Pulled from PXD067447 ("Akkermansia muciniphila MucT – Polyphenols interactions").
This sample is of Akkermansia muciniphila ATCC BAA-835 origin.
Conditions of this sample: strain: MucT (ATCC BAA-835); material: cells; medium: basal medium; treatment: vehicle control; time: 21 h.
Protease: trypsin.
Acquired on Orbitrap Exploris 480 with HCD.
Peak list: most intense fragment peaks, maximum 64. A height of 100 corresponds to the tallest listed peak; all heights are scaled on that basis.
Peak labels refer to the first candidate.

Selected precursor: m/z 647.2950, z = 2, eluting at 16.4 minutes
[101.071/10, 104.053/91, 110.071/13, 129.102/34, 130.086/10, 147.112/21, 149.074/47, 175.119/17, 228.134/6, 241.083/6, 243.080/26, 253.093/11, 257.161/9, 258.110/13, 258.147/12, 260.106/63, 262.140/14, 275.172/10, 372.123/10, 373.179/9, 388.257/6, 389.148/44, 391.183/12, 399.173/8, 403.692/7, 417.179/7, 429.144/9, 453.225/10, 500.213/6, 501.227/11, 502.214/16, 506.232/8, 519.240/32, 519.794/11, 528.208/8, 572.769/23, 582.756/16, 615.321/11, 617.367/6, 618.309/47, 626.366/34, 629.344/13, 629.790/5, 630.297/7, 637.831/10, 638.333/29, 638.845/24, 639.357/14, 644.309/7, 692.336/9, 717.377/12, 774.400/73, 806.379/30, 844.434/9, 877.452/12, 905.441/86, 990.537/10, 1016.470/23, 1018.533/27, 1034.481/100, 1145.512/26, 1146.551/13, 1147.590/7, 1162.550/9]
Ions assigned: immonium Q (101.071), immonium M (104.053), y1-H2O (129.102), y1-NH3 (130.086), y1 (147.112), VQ internal (228.134), b2-NH3 (243.080), QE internal (258.110), b2 (260.106), y2 (262.140), b3-NH3 (372.123), b3 (389.148), y3 (391.183), EMGV internal (417.179), y8²⁺ (453.225), y4-H2O (501.227), y4-NH3 (502.214), y4 (519.240), y10-H2O²⁺ (572.769), y5 (618.309), y6 (717.377), y7 (774.400), y8 (905.441), y9-H2O (1016.470), y9 (1034.481), y10-NH3 (1145.512), y10 (1162.550)
Peptide: MQEMGVVQEDK
How sure: firm, 99%
Alternative assignments: none close
Elemental formula: C52H88N14O20S2; Error: +1.1 ppm; Bonds covered: 10 of 10; From protein: Redoxin domain protein (Amuc_0260, B2UMF4); Location: 392-402; Organism: Akkermansia muciniphila; Measured neutral mass: 1292.575 Da